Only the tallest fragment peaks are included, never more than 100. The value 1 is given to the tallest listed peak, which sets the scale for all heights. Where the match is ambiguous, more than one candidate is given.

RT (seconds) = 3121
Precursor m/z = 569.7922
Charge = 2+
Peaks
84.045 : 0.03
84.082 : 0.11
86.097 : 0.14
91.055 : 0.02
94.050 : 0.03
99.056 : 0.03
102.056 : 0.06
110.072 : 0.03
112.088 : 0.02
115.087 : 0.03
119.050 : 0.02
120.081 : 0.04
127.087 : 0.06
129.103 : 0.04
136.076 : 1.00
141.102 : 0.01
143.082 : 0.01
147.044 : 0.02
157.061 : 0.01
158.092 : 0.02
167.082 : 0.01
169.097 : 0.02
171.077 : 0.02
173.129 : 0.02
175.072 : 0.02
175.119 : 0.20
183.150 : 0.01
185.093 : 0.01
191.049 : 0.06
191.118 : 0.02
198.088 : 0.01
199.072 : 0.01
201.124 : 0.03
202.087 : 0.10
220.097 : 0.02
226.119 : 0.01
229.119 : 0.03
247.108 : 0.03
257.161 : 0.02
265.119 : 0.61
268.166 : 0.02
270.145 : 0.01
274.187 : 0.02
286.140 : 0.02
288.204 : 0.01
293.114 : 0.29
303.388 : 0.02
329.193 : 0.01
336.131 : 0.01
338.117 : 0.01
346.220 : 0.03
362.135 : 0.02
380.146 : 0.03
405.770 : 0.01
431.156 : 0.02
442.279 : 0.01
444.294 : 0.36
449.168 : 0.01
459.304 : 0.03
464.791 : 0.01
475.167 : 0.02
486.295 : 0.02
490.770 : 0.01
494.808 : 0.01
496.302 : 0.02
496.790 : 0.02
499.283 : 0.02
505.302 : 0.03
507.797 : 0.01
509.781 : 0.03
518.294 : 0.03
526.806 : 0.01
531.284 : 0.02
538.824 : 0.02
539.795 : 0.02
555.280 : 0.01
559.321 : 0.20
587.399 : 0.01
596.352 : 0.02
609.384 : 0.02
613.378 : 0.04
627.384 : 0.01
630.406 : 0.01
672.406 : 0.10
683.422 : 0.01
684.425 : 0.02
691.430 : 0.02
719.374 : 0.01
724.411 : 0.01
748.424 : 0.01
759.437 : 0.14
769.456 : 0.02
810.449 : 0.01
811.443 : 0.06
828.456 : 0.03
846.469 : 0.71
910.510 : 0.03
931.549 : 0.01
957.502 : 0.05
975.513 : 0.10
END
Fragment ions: 84.045 [immonium E-H2O] | 86.097 [immonium L/I] | 102.056 [immonium E] | 112.088 [immonium R-NH3] | 136.076 [immonium Y] | 157.061 [int(SS-H2O)] | 158.092 [y1-NH3] | 173.129 [int(SI-CO)] | 175.072 [int(SS)] | 175.119 [y1] | 201.124 [int(SI)] | 229.119 [int(ID)] | 257.161 [y2-NH3] | 265.119 [a2] | 274.187 [y2] | 286.140 [int(IDG)] | 293.114 [b2] | 362.135 [b3-H2O] | 380.146 [b3] | 444.294 [y4] | 449.168 [b4-H2O] | 559.321 [y5] | 672.406 [y6] | 759.437 [y7] | 828.456 [y8-H2O] | 846.469 [y8] | 957.502 [y9-H2O] | 975.513 [y9]
Ranking:
1. YESSIDGLVR (very high, 99%)
Precursor mass error: +2.8 ppm; Explained intensity: 72%; Cleavages seen: 8 of 9; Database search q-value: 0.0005; From protein: 5-formaminoimidazole-4-carboxamide-1-(beta)-D-ribofuranosyl 5'-monophosphate synthetase (purP, Q6LXH8); Organism: Methanococcus maripaludis; Order taken from the database: G7-L8

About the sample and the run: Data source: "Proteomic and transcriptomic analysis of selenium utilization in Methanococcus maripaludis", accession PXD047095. The sample was sourced from Methanococcus maripaludis. Recorded for this sample: strain: JJ (DSM 2067); genome: CP026606; material: cells; medium: McSe medium. Enzyme used for proteolysis: trypsin. MS2 spectra: HCD, acquired on Q Exactive.